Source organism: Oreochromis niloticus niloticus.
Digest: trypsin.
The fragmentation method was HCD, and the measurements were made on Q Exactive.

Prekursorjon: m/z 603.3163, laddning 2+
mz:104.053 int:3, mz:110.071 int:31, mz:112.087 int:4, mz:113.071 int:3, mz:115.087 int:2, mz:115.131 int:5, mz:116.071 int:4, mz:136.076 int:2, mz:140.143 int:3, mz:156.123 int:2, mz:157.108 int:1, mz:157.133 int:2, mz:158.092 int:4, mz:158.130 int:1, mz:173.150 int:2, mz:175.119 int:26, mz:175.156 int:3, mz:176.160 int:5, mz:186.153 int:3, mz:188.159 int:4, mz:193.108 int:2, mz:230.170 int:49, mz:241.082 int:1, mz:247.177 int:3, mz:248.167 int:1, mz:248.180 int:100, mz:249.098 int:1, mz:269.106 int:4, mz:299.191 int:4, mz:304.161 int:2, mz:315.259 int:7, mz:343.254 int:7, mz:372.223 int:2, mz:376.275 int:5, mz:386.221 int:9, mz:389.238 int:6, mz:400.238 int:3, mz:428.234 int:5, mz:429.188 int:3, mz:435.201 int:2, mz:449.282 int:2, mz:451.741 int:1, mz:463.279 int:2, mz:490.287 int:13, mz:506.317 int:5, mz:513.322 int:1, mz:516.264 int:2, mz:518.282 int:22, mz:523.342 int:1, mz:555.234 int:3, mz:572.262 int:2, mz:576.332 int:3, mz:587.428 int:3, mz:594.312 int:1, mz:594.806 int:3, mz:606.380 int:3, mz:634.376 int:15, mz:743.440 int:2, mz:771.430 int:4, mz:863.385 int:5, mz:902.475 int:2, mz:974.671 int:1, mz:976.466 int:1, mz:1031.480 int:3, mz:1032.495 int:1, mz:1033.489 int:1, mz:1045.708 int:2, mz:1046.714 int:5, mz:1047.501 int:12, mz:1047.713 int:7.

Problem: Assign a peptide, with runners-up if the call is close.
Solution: [TMT6plex]-IYQHMER (prob. 0.99)

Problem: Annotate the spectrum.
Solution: 175.12 y(1) | 304.16 y(2) | 435.20 y(3) | 572.26 y(4) | 863.39 y(6) | 343.25 b(1) | 506.32 b(2) | 634.38 b(3) | 771.43 b(4) | 386.22 b(4)++ | 902.48 b(5) | 451.74 b(5)++ | 516.26 b(6)++ | 157.11 y(1)-H2O | 158.09 y(1)-NH3 | 555.23 y(4)-NH3 | 315.26 a(1) | 606.38 a(3) | 743.44 a(4) | 594.31 p-H2O++ | 594.81 p-NH3++ | 429.19 YQH internal | 104.05 Imm-M | 110.07 Imm-H | 112.09 Imm-R-NH3 | 136.08 Imm-Y | 230.17 intact tag

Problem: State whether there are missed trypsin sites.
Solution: No missed sites.

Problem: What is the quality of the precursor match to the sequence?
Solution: The calculated m/z comes out at 603.3186, for an error of -3.7 ppm.

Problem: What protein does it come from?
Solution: Glutamate receptor (PLCH2, I3KNB1), residues 410 to 416.